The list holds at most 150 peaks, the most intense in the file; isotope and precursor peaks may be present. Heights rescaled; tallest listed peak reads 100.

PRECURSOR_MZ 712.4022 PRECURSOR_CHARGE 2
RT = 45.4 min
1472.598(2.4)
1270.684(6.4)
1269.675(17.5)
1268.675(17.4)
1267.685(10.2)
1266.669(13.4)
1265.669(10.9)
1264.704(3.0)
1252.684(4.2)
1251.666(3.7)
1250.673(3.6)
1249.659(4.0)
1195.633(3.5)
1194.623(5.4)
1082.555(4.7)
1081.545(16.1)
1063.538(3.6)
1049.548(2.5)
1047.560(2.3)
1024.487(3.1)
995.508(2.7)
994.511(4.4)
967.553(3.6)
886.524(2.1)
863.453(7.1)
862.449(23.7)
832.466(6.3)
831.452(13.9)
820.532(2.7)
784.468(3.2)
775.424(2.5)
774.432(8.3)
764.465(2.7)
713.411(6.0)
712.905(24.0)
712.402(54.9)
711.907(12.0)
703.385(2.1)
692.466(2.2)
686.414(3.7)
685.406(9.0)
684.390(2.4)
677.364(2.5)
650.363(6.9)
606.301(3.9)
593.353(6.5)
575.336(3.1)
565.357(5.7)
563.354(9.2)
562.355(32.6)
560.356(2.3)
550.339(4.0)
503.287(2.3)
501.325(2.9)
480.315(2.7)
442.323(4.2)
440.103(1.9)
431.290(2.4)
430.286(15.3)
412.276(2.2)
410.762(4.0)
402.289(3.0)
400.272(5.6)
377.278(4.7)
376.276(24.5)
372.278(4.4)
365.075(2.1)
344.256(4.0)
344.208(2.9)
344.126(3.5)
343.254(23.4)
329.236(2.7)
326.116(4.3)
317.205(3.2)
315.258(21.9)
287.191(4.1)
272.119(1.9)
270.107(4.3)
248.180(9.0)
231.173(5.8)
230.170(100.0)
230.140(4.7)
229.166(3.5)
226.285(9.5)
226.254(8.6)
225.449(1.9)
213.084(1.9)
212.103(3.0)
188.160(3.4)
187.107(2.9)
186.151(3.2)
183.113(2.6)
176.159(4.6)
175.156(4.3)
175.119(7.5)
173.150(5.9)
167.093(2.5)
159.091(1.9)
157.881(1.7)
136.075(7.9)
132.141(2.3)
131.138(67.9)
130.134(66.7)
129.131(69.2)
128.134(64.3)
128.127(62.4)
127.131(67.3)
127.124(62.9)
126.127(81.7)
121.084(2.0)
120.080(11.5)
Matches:
1. [+229.1629]-ISYGPDWK[+229.1629] | 0.99
Modifications: a TMT 6/10/11-plex tag on the N-terminus and a TMT 6/10/11-plex tag on K8
Formula: C62[13C]8H104N12[15N]2O17
Calculated mass: 1422.7913 Da
Error: -1.0 ppm
Species: Homo sapiens
Precursor neutral mass: 1422.790 Da
Stretches of unproven order: P5-D6
Interpreted peaks: 126.127 is tag reporter; 127.124 is tag reporter; 127.131 is tag reporter; 128.127 is tag reporter; 128.134 is tag reporter; 129.131 is tag reporter; 130.134 is tag reporter; 131.138 is tag reporter; 132.141 is tag reporter isotope; 136.075 is Imm-Y; 159.091 is Imm-W; 230.170 is cleaved tag; 231.173 is cleaved tag isotope; 270.107 is int. GPD; 315.258 is a1; 343.254 is b1; 344.256 is b1 isotope; 376.276 is y1; 377.278 is y1 isotope; 402.289 is a2; 412.276 is b2-H2O; 430.286 is b2; 431.290 is b2 isotope; 562.355 is y2; 563.354 is y2 isotope; 565.357 is a3; 575.336 is b3-H2O; 593.353 is b3; 650.363 is b4; 703.385 is parent-H2O(2+); 712.402 is parent(2+); 712.905 is parent(2+) isotope; 713.411 is parent(2+) 2nd isotope; 774.432 is y4; 831.452 is y5; 862.449 is b6; 863.453 is b6 isotope; 994.511 is y6; 995.508 is y6 isotope; 1063.538 is y7-H2O; 1081.545 is y7; 1082.555 is y7 isotope

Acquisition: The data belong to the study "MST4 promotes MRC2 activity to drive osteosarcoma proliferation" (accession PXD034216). Sample origin: Homo sapiens. Sample details: strain: SaOS-2; material: osteosarcoma cells; tmt mix: MST4 overexpression and empty vector control, three replicates each. Proteins were cut into peptides with trypsin. Precursors were fragmented using HCD; instrument: Orbitrap Fusion.